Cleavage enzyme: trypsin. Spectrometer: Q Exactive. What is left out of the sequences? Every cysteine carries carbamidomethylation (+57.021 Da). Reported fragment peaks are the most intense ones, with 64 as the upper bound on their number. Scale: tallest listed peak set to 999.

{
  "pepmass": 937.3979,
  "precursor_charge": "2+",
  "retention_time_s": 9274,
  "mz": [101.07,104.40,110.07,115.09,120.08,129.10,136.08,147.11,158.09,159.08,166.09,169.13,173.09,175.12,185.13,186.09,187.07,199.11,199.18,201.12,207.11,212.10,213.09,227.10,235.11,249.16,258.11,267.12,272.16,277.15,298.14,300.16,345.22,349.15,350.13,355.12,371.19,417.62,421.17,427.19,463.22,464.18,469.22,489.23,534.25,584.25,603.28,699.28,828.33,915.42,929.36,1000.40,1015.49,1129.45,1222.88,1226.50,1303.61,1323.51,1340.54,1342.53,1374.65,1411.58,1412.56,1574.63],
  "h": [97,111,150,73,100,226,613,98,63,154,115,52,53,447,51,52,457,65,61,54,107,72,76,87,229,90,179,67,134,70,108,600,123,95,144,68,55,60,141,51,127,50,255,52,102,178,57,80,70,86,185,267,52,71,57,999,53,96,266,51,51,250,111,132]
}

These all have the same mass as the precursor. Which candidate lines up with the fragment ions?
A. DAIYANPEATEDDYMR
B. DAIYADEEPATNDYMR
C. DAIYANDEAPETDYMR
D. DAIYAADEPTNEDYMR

A, which is DAIYANPEATEDDYMR.

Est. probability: 99%
Labelled peaks: 136.08 -> immonium Y; 158.09 -> y1-NH3+; 159.08 -> a2+; 173.09 -> internal AT; 175.12 -> y1+; 185.13 -> internal AI; 186.09 -> internal AN; 187.07 -> b2+; 199.11 -> internal PE-CO; 207.11 -> internal YA-CO; 212.10 -> internal NP; 227.10 -> internal PE; 235.11 -> internal YA; 249.16 -> internal IY-CO; 272.16 -> a3+; 277.15 -> internal IY; 298.14 -> internal PEA; 300.16 -> b3+; 349.15 -> internal YAN; 463.22 -> b4+; 469.22 -> y3+; 534.25 -> b5+; 584.25 -> y4+; 699.28 -> y5+; 828.33 -> y6+; 929.36 -> y7+; 1000.40 -> y8+; 1129.45 -> y9+; 1226.50 -> y10+; 1323.51 -> y11-NH3+; 1340.54 -> y11+; 1411.58 -> y12+; 1574.63 -> y13+